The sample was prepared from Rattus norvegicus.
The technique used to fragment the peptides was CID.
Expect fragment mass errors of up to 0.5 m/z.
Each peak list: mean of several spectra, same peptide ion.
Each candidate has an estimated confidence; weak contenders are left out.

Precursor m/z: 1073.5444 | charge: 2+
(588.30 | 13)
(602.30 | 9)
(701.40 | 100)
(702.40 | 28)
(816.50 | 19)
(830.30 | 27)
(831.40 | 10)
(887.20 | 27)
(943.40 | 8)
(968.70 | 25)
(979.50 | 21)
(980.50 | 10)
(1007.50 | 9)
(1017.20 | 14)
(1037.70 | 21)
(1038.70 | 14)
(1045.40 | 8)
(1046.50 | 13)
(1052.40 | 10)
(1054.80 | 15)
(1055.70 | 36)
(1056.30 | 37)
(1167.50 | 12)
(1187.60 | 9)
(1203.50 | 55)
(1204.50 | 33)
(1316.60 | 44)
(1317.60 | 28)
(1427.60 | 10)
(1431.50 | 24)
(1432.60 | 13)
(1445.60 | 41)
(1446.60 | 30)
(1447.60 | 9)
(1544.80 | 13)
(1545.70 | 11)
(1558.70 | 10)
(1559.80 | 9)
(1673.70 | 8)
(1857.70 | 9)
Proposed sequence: LPYVELDLHSYDLGIENR
Posterior probability: 0.99
Modifications: none; Molecular formula: C97H148N24O31; Monoisotopic mass: 2145.0742 Da; Explained intensity: 79%; Protein match: Isocitrate dehydrogenase [NADP] cytoplasmic (Idh1, P41562); Position in protein: 32-49; Order not fixed by the main ion series: H9-S10, G14-E16, N17-R18
Identified fragments: y6 = 701.40 | y10 = 1203.50 | y11 = 1316.60 | b12 = 1445.60 | y10 isotope = 1204.50 | b12 isotope = 1446.60 | y6 isotope = 702.40 | y11 isotope = 1317.60 | b7 = 830.30 | y15++ = 887.20 | y16++ = 968.70 | y12 = 1431.50 | y8 = 979.50 | y7 = 816.50 | y17++ = 1017.20 | y13 = 1544.80 | y5 = 588.30 | y12 isotope = 1432.60 | b10 = 1167.50 | y13 isotope = 1545.70 | b7 isotope = 831.40 | b13 = 1558.70 | y8 isotope = 980.50 | b12-H2O = 1427.60 | b16 = 1857.70 | b13 isotope = 1559.80 | b5 = 602.30 | b8 = 943.40 | y14 = 1673.70